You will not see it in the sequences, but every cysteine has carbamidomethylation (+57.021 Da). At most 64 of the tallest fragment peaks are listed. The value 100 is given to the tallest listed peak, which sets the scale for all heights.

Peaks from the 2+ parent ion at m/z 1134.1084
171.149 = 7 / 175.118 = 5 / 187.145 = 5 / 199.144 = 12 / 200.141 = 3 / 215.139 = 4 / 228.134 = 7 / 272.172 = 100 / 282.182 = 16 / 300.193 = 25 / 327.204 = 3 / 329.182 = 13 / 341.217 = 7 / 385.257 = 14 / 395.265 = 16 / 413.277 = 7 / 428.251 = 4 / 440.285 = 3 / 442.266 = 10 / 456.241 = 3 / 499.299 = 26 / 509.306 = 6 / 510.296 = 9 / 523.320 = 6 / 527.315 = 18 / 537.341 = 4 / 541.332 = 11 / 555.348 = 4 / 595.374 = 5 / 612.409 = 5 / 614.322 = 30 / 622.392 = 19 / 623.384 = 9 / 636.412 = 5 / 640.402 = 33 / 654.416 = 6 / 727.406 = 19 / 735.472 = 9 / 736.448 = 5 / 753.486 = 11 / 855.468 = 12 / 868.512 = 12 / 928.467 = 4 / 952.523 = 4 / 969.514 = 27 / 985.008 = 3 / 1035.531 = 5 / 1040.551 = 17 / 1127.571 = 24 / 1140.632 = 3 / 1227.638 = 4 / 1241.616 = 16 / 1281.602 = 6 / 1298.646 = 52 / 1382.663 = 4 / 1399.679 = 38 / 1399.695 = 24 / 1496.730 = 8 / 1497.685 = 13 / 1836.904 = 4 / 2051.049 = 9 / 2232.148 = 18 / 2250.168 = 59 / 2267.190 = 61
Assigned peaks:
m/z 175.118: y1 +R
m/z 272.172: y2 +P
m/z 385.257: y3 +I
m/z 499.299: y4 +N
m/z 614.322: y5 +D
m/z 727.406: y6 +L
m/z 855.468: y7 +Q
m/z 969.514: y8 +N
m/z 1040.551: y9 +A
m/z 1127.571: y10 +S
m/z 1241.616: y11 +N
m/z 1298.646: y12 +G
m/z 1399.695: y13 +T
m/z 199.144: b2 +VV
m/z 300.193: b3 +T
m/z 413.277: b4 +I
m/z 527.315: b5 +N
m/z 640.402: b6 +L
m/z 753.486: b7 +L
m/z 868.512: b8 +D
m/z 1140.632: b11 +TGN
m/z 1227.638: b12 +S
m/z 1281.602: y12-NH3
m/z 1382.663: y13-NH3
m/z 1496.730: y14-H2O
m/z 1497.685: y14-NH3
m/z 1836.904: y17-H2O
m/z 2051.049: y19-H2O
m/z 282.182: b3-H2O
m/z 395.265: b4-H2O
m/z 509.306: b5-H2O
m/z 510.296: b5-NH3
m/z 622.392: b6-H2O
m/z 623.384: b6-NH3
m/z 735.472: b7-H2O
m/z 736.448: b7-NH3
m/z 952.523: b9-NH3
m/z 171.149: a2
m/z 612.409: a6
m/z 2267.190: prec
m/z 187.145: int. TI-CO
m/z 200.141: int. IN-CO
m/z 215.139: int. TI
m/z 228.134: int. IN
m/z 329.182: int. TIN
m/z 341.217: int. INL
m/z 428.251: int. VTIN
m/z 442.266: int. TINL
Ranked matches: {"VVTINLLDTGNSANQLDNIPR": 0.99}
Modifications: none
Chemical formula: C96H163N29O34
Calculated mass: 2266.1917 Da
Share of listed intensity explained: 81%
Backbone bonds with an ion: 19 of 20

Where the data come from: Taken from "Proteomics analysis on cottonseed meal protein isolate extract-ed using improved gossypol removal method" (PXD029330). The sample was taken from Gossypium hirsutum. The sample: material: cottonseed meal protein isolate; treatment: gossypol removal (phosphoric acid in ethanol). Digestion of the proteins employed trypsin. The instrument was TripleTOF 6600.